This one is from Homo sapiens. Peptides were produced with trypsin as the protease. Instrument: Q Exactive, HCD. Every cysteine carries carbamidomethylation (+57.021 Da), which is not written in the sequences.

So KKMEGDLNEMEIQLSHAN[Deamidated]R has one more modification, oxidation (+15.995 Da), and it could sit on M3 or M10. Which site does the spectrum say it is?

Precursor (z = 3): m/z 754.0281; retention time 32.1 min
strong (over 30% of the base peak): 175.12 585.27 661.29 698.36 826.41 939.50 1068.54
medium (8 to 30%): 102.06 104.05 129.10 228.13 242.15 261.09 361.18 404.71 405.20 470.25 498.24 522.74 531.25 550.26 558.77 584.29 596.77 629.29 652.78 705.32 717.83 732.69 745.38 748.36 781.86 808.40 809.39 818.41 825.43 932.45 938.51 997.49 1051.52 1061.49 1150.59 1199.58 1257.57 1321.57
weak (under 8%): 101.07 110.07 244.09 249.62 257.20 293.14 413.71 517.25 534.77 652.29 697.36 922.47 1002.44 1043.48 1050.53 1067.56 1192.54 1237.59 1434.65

Looking at b(9)++ at 531.25, b(9) at 1061.49 and y(10) at 1199.58, the match is with M3, not with M10. With the modification at M3, the peptide reads KKM[Oxidation]EGDLNEMEIQLSHAN[Deamidated]R.

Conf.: very strong
Marked peaks:
  101.07 Imm-Q
  102.06 Imm-E
  104.05 Imm-M
  110.07 Imm-H
  129.10 b(2)++
  175.12 y(1)
  228.13 internal LN
  242.15 internal IQ
  244.09 internal NE
  249.62 y(4)++
  257.20 b(2)
  261.09 internal EM
  293.14 y(5)++
  361.18 y(3)
  404.71 y(7)-H2O++
  405.20 y(7)-NH3++
  413.71 y(7)++
  470.25 y(8)++
  498.24 y(4)
  522.74 b(9)-NH3++
  531.25 b(9)++
  534.77 y(9)++
  585.27 y(5)
  596.77 b(10)++
  652.29 b(11)-H2O++
  652.78 b(11)-NH3++
  661.29 b(11)++
  698.36 y(6)
  705.32 b(6)
  717.83 b(12)++
  732.69 p-CH4SO+++
  748.36 p-NH3+++
  781.86 b(13)++
  808.40 y(7)-H2O
  809.39 y(7)-NH3
  818.41 b(7)
  826.41 y(7)
  922.47 y(8)-NH3
  932.45 b(8)
  939.50 y(8)
  997.49 b(9)-CH4SO
  1002.44 y(17)++
  1043.48 b(18)++
  1050.53 y(9)-H2O
  1051.52 y(9)-NH3
  1061.49 b(9)
  1068.54 y(9)
  1192.54 b(10)
  1199.58 y(10)
  1257.57 b(11)-CH4SO
  1321.57 b(11)
  1434.65 b(12)